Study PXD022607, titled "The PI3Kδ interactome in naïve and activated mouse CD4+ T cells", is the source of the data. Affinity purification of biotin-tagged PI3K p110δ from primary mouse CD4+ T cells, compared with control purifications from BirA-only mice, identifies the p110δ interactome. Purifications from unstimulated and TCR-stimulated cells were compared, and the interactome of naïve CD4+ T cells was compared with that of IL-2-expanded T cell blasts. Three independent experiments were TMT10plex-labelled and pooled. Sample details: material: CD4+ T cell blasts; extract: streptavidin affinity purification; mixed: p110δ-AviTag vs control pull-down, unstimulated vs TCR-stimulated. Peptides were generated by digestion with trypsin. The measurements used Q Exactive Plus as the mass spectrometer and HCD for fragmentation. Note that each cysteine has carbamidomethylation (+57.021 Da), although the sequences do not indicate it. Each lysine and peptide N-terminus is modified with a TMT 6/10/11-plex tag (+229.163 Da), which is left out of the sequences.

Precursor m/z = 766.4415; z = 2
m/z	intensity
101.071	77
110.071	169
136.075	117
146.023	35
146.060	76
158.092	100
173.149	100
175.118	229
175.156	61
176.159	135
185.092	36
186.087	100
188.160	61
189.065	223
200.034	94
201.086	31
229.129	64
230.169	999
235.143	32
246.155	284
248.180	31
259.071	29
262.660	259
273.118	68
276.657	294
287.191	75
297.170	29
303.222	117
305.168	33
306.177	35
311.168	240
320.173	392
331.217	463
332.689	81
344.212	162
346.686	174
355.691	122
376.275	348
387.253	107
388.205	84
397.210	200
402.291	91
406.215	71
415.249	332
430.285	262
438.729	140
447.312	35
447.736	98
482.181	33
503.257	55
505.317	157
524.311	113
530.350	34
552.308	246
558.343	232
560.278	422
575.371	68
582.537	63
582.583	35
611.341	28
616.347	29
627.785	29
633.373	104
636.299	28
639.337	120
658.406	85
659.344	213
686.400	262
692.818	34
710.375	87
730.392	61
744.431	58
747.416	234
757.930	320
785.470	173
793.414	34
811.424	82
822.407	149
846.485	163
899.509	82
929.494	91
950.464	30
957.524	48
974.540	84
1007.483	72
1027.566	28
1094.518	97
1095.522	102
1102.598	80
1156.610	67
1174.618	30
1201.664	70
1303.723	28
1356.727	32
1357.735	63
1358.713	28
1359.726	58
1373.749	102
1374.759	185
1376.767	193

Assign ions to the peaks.
101.071 → imm. Q
230.169 → tag ion
303.222 → a1
331.217 → b1
376.275 → y1
402.291 → a2
430.285 → b2
505.317 → y2
530.350 → a3
558.343 → b3
616.347 → y3-NH3
633.373 → y3
658.406 → a4
686.400 → b4
730.392 → y4-NH3
747.416 → y4
757.930 → parent-NH3²⁺
785.470 → b5
846.485 → y5
899.509 → b6
957.524 → y6-NH3
974.540 → y6
1027.566 → b7
1102.598 → y7
1156.610 → b8
1201.664 → y8

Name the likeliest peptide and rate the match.
TVQQVNQEK
ID confidence: 0.99

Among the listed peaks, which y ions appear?
y1, y2, y3, y4, y5, y6, y7 and y8.

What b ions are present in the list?
b1, b2, b3, b4, b5, b6, b7 and b8.